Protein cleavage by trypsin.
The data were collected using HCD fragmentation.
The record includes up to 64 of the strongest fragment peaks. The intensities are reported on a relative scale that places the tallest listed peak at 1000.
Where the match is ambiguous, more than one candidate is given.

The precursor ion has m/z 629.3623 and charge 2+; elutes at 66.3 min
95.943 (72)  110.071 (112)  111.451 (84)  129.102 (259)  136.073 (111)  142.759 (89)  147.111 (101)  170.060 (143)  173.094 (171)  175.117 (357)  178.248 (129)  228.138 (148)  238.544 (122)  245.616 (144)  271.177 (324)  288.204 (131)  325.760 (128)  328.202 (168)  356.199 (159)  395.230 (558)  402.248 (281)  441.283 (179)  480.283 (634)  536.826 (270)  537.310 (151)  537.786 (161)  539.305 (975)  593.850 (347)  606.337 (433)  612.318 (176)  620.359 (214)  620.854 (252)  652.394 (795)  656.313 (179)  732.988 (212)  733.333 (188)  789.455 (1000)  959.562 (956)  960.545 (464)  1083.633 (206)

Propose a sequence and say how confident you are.
AGGIGLHIHNIR, 99%

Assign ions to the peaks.
H immonium 110.07, y1 175.12, int. NI 228.14, y2-NH3 271.18, y2 288.20, a5 328.20, b5 356.20, y6(2+) 395.23, y3 402.25, y8(2+) 480.28, y9(2+) 536.83, y4 539.31, y11(2+) 593.85, b7 606.34, prec-H2O(2+) 620.36, prec-NH3(2+) 620.85, y5 652.39, y6 789.46, y8 959.56

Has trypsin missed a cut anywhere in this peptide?
No site was missed.

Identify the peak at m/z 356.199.
The annotation at m/z 356.199 is b5, which stands for the first 5 residues (AGGIG), charge 1+.

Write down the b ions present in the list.
b5 and b7.